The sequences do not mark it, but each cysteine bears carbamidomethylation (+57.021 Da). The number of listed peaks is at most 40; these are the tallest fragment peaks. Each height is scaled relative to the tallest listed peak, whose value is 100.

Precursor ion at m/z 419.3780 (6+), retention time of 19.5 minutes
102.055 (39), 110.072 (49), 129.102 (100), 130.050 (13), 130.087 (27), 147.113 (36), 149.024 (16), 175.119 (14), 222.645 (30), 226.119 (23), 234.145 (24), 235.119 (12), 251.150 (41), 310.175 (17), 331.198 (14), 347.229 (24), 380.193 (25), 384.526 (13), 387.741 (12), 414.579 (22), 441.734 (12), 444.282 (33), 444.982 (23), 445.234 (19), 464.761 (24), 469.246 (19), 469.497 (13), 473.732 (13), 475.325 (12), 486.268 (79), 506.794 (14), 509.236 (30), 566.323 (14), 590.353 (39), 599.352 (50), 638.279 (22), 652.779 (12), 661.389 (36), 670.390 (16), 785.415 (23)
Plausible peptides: {"LHEEEPPQNM[+15.9949]KPHPGSDKPLSK": "very likely"}
Formula: C108H171N31O36S
Monoisotopic mass: 2510.2224 Da
Cleavages seen: 9 of 21
Protein match: Eukaryotic translation initiation factor 2A (Eif2a, Q8BJW6)
Protein positions: 461-482
Precursor neutral mass: 2510.224 Da
Order not fixed by the main ion series: L1-H2, P6-H13, P14-K18
Fragment ions: 129.10: y1-H2O, 110.07: immonium H, 251.15: b2, 102.06: immonium E, 147.11: y1, 444.28: y4, 509.24: b4, 222.65: y4²⁺, 130.09: y1-NH3, 380.19: b3, 464.76: y9²⁺, 234.15: y2, 347.23: y3, 638.28: b5, 310.18: y9³⁺

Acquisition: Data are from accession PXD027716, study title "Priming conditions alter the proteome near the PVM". Sample: Mus musculus. Recorded for this sample: strain: T. gondii ME49 expressing GFP and luciferase; material: bone marrow-derived dendritic cells; treatment: Toxoplasma gondii infection; time: 2 h post-infection. The digest was prepared with trypsin. For these measurements the instrument was Q Exactive HF and fragmentation was done by HCD.